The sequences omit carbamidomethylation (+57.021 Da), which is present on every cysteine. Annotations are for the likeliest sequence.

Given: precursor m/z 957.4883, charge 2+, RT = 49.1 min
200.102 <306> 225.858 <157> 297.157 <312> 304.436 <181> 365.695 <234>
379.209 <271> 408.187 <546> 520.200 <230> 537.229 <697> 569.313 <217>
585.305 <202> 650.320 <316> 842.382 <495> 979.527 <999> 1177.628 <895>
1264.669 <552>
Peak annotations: [(979.527, "y10"), (1177.628, "y12"), (1264.669, "y13"), (408.187, "b4"), (537.229, "b5"), (650.320, "b6"), (520.200, "b5-17"), (200.102, "int AQ"), (297.157, "int PAQ")]
Peptide call: [-17.0265]-QPAQELSPTPGGTAHQALK
Assignment confidence: fairly confident, 90%
Modifications: cyclisation to pyroglutamate on the N-terminus
Elemental formula: C83H132N24O28
Monoisotopic mass: 1912.9643 Da
Observed mass: 1912.962 Da

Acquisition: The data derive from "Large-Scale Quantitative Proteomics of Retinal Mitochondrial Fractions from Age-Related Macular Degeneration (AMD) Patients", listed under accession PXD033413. Material from Homo sapiens was analysed. Sample conditions: material: retinal pigment epithelium, organelle-enriched fraction; clinical group: early AMD (Minnesota Grading System stage 2). Protease for the digest: trypsin. Acquisition was done on Orbitrap Fusion Lumos.